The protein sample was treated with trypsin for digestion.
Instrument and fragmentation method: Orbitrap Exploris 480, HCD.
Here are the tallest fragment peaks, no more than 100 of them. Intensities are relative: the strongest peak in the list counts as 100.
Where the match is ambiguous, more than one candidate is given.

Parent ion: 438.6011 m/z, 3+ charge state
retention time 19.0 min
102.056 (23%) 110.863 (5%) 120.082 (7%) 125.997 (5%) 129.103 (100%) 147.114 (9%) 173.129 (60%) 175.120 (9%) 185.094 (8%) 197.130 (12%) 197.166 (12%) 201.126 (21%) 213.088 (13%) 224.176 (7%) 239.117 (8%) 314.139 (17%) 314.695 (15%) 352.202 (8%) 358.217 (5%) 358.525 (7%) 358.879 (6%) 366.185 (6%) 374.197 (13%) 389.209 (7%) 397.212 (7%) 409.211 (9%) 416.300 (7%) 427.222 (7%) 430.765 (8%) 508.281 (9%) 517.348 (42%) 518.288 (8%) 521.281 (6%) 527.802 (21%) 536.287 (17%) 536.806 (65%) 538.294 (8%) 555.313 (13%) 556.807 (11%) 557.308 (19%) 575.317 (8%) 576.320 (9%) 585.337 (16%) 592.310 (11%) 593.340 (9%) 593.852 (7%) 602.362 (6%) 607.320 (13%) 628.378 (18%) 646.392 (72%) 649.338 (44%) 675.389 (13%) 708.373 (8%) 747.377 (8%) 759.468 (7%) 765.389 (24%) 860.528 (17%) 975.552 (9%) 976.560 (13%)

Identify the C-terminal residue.
It is lysine (K).

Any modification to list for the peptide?
The answer is no.

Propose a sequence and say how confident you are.
KLPDTLETLRK
Estimated confidence: 99%

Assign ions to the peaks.
ion	m/z
y1-H2O	129.103
y5	646.392
y9++	536.806
y4	517.348
imm. E	102.056
y9-H2O++	527.802
y5-H2O	628.378
y7	860.528
int. PDT	314.139
y5-H2O++	314.695
b5	555.313
y8	975.552
y1	147.114
y7++	430.765
b5-NH3	538.294
y3	416.300
b2-H2O	224.176
int. LPDT	427.222

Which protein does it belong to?
AI-2E family transporter (C3Y92_06715, A0A4P6HIG7, Solidesulfovibrio carbinolicus), residues 98 to 108.